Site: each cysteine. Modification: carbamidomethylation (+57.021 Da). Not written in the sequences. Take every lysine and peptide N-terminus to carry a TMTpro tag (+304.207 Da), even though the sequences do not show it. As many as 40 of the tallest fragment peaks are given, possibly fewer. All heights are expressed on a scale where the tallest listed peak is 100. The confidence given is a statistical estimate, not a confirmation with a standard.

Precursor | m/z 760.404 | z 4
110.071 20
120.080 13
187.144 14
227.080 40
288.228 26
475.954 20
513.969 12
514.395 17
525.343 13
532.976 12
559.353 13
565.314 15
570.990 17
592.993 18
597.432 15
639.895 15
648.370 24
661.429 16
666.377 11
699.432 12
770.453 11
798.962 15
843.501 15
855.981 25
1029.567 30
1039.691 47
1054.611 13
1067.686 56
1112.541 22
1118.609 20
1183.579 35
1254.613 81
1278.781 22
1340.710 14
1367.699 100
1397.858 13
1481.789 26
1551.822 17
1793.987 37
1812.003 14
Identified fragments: 559.353 y5; 843.501 y8 +NGI; 1029.567 y10 +DA; 666.377 b3 +FVD; 1112.541 b7; 1183.579 b8 +A; 1254.613 b9 +A; 1367.699 b10 +L; 1551.822 b12 +LA; 648.370 b3-18; 110.071 Imm-H; 120.080 Imm-F
Proposed sequence: FVDHGDHAALLAQCGLDANGILASIR 0.90
Molecular formula: C126[13C]7H213N37[15N]2O40S; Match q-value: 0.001; Stretches of unproven order: F1-D3, H4-H7, L11-A12, Q13-L16, D17-A18, N19-I21, L22-R26

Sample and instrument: Digestion of the proteins employed trypsin. Instrument for these spectra: Orbitrap Exploris 480. Note that fragments of known charge are reported as if singly charged.